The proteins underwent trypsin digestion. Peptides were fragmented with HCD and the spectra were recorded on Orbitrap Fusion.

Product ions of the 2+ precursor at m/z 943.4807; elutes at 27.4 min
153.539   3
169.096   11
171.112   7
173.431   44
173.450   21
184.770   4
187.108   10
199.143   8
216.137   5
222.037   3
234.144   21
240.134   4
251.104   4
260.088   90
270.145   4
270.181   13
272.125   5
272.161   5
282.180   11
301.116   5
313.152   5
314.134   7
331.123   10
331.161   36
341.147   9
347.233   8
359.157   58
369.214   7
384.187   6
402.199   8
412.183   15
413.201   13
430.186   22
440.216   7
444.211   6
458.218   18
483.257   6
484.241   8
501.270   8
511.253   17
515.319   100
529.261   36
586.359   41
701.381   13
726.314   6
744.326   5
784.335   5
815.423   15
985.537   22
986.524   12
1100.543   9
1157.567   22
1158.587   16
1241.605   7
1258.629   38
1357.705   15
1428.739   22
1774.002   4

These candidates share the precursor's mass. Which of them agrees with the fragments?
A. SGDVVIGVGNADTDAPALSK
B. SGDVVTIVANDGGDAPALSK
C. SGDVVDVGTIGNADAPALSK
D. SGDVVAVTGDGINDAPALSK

SGDVVAVTGDGINDAPALSK (D). b and y ions that find a matching peak: 10 for A, 10 for B, 9 for C and 16 for D.

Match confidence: 99%
Peak identities: 169.096 = int AP; 171.112 = int VA; 199.143 = int VV; 216.137 = y2-H2O; 234.144 = y2; 240.134 = int APA; 260.088 = b3; 270.181 = int VVA; 272.125 = int GDV; 272.161 = int AVT; 282.180 = int PAL; 301.116 = int NDA; 331.123 = int TGDG; 331.161 = a4; 341.147 = b4-H2O; 347.233 = y3; 359.157 = b4; 369.214 = int PALS; 440.216 = b5-H2O; 458.218 = b5; 501.270 = a6; 511.253 = b6-H2O; 515.319 = y5; 529.261 = b6; 586.359 = y6; 701.381 = y7; 815.423 = y8; 985.537 = y10; 1100.543 = y11; 1157.567 = y12; 1241.605 = y13-NH3; 1258.629 = y13; 1357.705 = y14; 1428.739 = y15